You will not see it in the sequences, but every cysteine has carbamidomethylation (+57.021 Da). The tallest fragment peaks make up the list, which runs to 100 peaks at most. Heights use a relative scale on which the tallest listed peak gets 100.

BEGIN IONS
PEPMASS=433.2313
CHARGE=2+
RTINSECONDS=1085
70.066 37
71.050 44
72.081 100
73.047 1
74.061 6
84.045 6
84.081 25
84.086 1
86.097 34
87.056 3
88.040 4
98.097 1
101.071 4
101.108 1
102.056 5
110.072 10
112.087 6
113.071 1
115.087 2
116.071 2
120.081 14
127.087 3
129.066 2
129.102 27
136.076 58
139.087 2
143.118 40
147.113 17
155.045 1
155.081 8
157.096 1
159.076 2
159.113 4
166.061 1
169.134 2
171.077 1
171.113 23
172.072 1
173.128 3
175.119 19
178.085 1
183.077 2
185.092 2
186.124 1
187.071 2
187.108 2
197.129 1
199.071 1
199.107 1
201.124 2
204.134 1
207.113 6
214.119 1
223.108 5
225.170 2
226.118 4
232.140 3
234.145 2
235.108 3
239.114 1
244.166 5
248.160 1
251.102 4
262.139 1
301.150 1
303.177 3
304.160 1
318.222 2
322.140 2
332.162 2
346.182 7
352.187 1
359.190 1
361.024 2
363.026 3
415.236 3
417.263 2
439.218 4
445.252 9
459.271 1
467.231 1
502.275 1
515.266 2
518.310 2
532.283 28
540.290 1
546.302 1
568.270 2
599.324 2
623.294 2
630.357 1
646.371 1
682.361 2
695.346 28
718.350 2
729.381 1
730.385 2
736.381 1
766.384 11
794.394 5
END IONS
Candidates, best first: {"VAYSVNGR": "99%"}
Modifications: none
Elemental formula: C37H60N12O12
Theoretical neutral mass: 864.4454 Da
Mass error: +3.1 ppm
Share of listed intensity explained: 51%
Bonds covered: 7 of 7
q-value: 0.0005
Order not shown by the fragments: none
Fragment matches: 72.081 is imm(V); 87.056 is imm(N); 112.087 is imm(R-17); 136.076 is imm(Y); 143.118 is a2; 159.113 is int. SV-28; 171.113 is b2; 172.072 is int. NG; 175.119 is y1; 186.124 is int. VN-28; 187.108 is int. SV; 207.113 is int. AY-28; 214.119 is int. VN; 223.108 is int. YS-28; 232.140 is y2; 235.108 is int. AY; 251.102 is int. YS; 301.150 is int. SVN; 322.140 is int. AYS; 346.182 is y3; 445.252 is y4; 532.283 is y5; 695.346 is y6; 766.384 is y7

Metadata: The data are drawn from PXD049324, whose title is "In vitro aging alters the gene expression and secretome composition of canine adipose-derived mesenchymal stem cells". The sample under study is from Canis lupus familiaris. Sample conditions: strain: adipose-derived mesenchymal stem cells; material: secretome (conditioned culture medium); health: healthy donor; medium: serum-free DMEM low glucose, 48 h; extract: TCA/deoxycholate protein precipitation, trypsin digest. Peptides were generated by digestion with trypsin. Tandem mass spectra were obtained on Q Exactive Plus.